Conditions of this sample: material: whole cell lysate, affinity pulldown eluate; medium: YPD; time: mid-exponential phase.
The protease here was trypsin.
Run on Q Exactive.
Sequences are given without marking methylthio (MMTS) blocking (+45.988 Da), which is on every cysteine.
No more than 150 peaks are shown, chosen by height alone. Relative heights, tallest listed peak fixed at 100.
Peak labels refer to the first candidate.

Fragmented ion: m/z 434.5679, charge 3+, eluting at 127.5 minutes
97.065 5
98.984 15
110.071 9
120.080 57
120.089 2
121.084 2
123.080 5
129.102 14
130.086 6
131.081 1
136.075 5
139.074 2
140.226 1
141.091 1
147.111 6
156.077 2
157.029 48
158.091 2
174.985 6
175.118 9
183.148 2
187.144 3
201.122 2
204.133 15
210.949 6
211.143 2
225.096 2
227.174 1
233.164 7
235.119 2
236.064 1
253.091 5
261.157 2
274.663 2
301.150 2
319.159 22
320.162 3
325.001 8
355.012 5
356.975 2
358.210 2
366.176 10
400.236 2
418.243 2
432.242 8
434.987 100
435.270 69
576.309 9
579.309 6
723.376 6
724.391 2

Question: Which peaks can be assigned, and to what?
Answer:
m/z 147.111: y1
m/z 204.133: y2
m/z 319.159: y3
m/z 432.242: y4
m/z 579.309: y5
m/z 366.176: b3
m/z 576.309: b5
m/z 723.376: b6
m/z 129.102: y1-H2O
m/z 130.086: y1-NH3
m/z 301.150: y3-H2O
m/z 201.122: a2
m/z 183.148: int(PL-CO)
m/z 211.143: int(PL)
m/z 225.096: int(DH-CO)
m/z 233.164: int(LF-CO)
m/z 235.119: int(HP)
m/z 253.091: int(DH)
m/z 261.157: int(LF)
m/z 358.210: int(PLF)
m/z 110.071: immonium H
m/z 120.080: immonium F
m/z 121.084: immonium F isotope
m/z 320.162: y3 isotope

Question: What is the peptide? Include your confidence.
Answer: LDHPLFFLN[Deamidated]GK [secure]

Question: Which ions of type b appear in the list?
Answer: b3, b5 and b6.

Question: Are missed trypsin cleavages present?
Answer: No.

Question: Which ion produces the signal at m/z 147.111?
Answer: The identity of the m/z 147.111 peak is y1: the last residue (K), charge 1+.